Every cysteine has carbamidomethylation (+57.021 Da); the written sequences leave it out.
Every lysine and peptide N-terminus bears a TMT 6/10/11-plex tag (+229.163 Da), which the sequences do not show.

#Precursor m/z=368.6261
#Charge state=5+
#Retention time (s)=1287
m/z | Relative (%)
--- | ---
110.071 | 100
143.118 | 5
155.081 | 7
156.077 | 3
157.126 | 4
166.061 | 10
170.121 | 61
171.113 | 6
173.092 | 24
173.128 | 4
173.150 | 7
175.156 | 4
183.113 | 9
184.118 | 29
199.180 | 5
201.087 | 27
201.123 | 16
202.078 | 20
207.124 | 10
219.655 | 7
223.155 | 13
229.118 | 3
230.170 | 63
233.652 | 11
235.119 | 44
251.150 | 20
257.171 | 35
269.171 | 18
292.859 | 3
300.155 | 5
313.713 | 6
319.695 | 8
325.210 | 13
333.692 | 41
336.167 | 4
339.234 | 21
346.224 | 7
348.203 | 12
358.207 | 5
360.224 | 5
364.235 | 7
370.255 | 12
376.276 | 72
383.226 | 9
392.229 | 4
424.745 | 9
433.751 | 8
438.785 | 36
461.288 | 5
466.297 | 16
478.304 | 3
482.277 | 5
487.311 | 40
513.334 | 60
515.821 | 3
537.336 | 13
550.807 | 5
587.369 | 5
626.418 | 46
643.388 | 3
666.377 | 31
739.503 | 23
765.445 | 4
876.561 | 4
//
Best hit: HVAEVTPHLIHK - 99%
PTMs: only the fixed ones
Elemental formula: C79[13C]8H141N21[15N]2O20
Calculated mass: 1838.0932 Da
Precursor mass error: +0.5 ppm
Bond coverage: 11 of 11
Neutral mass: 1838.094 Da
Residues whose order the peaks leave open: none
Peak labels:
  110.071 imm. H
  376.276 y1+
  230.170 tag ion
  513.334 y2+
  626.418 y3+
  235.119 int(PH)
  333.692 b4++
  487.311 y6++
  438.785 y5++
  257.171 y2++
  666.377 b4+
  184.118 b1++
  201.087 int(AE)
  173.092 int(AE-CO)
  739.503 y4+
  339.234 a1+
  251.150 int(HL)
  269.171 b3++
  466.297 b2+
  201.123 int(VT)
  325.210 y6+++
  537.336 b3+
  223.155 int(HL-CO)
  348.203 int(PHL)
  370.255 y4++
  233.652 b2++
  207.124 int(PH-CO)
  183.113 int(VT-H2O)
  424.745 b6-H2O++
  383.226 b5++
  433.751 b6++
  364.235 int(HLI)
  313.713 y3++
  171.113 int(VA)
  461.288 int(PHLI)
  587.369 y8++
  143.118 int(VA-CO)
  482.277 b7++
  300.155 int(VAE)
  550.807 b8++
  765.445 b5+
  173.128 int(VT-CO)
  336.167 int(TPH)
  876.561 y5+
  229.118 int(EV)
  292.859 y5+++

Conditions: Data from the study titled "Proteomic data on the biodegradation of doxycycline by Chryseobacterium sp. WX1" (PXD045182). Sample organism: Chryseobacterium sp. P567. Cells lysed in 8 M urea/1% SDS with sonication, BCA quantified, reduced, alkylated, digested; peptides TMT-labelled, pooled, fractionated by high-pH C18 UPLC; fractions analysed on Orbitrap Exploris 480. Recorded for this sample: strain: WX1; material: cells; time: 24 h; medium: doxycycline degradation medium. Digestion protease: trypsin. Spectra were acquired by HCD fragmentation; the instrument was Orbitrap Exploris 480.